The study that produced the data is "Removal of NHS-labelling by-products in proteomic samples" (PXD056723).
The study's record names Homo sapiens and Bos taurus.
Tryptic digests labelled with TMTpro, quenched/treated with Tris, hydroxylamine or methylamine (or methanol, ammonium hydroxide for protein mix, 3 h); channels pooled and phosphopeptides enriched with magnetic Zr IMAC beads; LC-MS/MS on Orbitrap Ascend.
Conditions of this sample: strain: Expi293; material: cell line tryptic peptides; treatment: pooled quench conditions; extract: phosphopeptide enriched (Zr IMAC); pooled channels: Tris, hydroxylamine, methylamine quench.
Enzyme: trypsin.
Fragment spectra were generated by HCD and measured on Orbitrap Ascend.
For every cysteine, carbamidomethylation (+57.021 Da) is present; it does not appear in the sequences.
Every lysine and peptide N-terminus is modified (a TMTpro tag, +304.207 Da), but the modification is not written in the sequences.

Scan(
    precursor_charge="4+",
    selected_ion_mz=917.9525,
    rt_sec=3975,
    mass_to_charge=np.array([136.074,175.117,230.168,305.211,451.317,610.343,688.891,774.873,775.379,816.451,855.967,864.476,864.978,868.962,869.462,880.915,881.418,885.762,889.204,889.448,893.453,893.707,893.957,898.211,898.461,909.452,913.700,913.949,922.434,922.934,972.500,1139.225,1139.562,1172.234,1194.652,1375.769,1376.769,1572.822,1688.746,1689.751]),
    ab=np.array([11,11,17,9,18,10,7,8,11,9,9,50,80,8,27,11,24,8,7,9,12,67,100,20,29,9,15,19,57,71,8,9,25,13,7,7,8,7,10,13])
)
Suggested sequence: WEETRTPESQPDT(+79.97)PPGTPLVSQDEKR (prob. 55%)
Precursor neutral mass: 3667.781 Da
Ions assigned: 175.117 is y1 +R, 1375.769 is y9, 864.476 is y13^2, 774.873 is b10^2, 880.915 is b12^2 +PD, 855.967 is y13-NH3^2, 922.434 is b13-H3PO4^2, 893.453 is precursor-H3PO4^4, 913.700 is precursor-NH3^4, 305.211 is tag ion, 775.379 is b10^2 iso1, 864.978 is y13^2 iso1, 913.949 is precursor-NH3^4 iso1, 922.934 is b13-H3PO4^2 iso1, 1376.769 is y9 iso1